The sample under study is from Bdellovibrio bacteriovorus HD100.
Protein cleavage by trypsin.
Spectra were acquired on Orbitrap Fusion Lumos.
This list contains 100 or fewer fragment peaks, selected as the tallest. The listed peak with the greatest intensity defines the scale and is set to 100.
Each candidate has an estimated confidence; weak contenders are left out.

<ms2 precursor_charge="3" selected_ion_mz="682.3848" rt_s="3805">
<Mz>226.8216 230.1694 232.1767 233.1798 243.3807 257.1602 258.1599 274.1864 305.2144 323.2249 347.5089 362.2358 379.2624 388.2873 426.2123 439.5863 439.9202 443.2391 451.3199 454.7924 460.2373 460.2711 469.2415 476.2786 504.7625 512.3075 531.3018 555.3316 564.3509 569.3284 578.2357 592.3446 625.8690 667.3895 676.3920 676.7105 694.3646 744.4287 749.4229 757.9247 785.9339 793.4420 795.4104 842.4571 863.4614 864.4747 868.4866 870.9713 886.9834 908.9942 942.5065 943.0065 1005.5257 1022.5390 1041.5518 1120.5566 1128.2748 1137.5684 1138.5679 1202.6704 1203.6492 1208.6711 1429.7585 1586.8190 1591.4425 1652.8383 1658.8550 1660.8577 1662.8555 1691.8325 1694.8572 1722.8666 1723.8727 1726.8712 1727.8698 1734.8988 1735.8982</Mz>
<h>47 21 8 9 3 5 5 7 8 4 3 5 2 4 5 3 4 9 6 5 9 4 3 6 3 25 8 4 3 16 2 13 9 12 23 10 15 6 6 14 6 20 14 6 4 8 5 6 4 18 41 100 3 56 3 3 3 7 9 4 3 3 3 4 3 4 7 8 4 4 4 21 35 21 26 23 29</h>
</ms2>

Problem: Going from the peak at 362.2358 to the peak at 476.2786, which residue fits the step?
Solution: Spacing 114.0428 -> asparagine (N), residue mass 114.0429.

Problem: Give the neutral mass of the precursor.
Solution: 2044.133 Da, from (m/z − 1.00728) × 3.

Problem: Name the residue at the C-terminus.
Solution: R (arginine).

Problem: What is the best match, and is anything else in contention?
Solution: [+304.2071]-GNK[+304.2071]DNLTYAWVR - very high, 99%

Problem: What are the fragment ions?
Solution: 257.1602: y2-NH3 | 274.1864: y2 | 305.2144: cleaved tag | 362.2358: b1 | 443.2391: y3-NH3 | 454.7924: b3²⁺ | 476.2786: b2 | 512.3075: b4²⁺ | 531.3018: y4 | 569.3284: b5²⁺ | 625.8690: b6²⁺ | 667.3895: b7-H2O²⁺ | 676.3920: b7²⁺ | 676.7105: p-NH3³⁺ | 694.3646: y5 | 757.9247: b8²⁺ | 793.4420: b9²⁺ | 795.4104: y6 | 842.4571: y11²⁺ | 1022.5390: y8 | 1137.5684: y9 | 1138.5679: y9+i

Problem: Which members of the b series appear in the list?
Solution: b1, b2, b3, b4, b5, b6, b7, b8 and b9.